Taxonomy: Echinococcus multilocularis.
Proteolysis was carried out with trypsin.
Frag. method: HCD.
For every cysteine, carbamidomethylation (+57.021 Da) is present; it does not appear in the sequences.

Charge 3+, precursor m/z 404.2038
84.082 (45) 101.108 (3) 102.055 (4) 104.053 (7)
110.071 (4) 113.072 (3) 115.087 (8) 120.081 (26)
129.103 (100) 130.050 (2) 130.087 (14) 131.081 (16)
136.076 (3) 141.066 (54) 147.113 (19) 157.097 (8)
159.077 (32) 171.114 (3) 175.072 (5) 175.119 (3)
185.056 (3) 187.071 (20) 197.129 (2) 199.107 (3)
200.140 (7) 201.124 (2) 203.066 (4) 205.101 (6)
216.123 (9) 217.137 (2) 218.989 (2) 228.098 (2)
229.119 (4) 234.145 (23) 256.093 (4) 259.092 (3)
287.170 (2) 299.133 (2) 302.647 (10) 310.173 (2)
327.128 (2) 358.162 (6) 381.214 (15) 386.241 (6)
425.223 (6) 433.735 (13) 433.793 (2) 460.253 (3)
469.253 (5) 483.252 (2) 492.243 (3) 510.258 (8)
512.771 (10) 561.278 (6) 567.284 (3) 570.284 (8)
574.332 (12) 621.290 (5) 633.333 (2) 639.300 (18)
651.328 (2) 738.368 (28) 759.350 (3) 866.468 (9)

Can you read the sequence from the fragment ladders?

With m/z 404.2038 and charge 3+, the precursor has a neutral mass of 1209.590 Da.

y ions: C-terminus first, starting mass water plus a proton (19.018):
y1 147.113: +128.095 = K
y2 234.145: +87.032 = S
y3 381.214: +147.069 = F
y4 510.258: +129.044 = E
y5 639.300: +129.042 = E
y6 738.368: +99.068 = V
y7 866.468: +128.100 = K
The gap from the last y ion to the whole peptide (MH+) is 344.13, which corresponds to an open gap

From these steps alone: <344.13>KVEEFSK.

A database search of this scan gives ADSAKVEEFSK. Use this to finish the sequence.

Gap 344.13 -> ADSA (344.133)
The peptide's calculated mass is 1209.588 Da.

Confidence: 99%
Assignments:
84.082	immonium K-17
101.108	immonium K
102.055	immonium E
120.081	immonium F
129.103	y1-18
130.087	y1-17
147.113	y1
159.077	a2
175.072	DS-28 internal
185.056	DS-18 internal
187.071	b2
200.140	AK internal
201.124	VE-28 internal
203.066	DS internal
229.119	VE internal
234.145	y2
256.093	b3-18
259.092	EE internal
287.170	SAK internal
327.128	b4-18
358.162	VEE internal
381.214	y3
386.241	SAKV internal
425.223	y7-17(2+)
433.735	y7(2+)
460.253	y8-18(2+)
469.253	y8(2+)
492.243	y4-18
510.258	y4
512.771	y9(2+)
561.278	y10-18(2+)
570.284	y10(2+)
621.290	y5-18
639.300	y5
738.368	y6
866.468	y7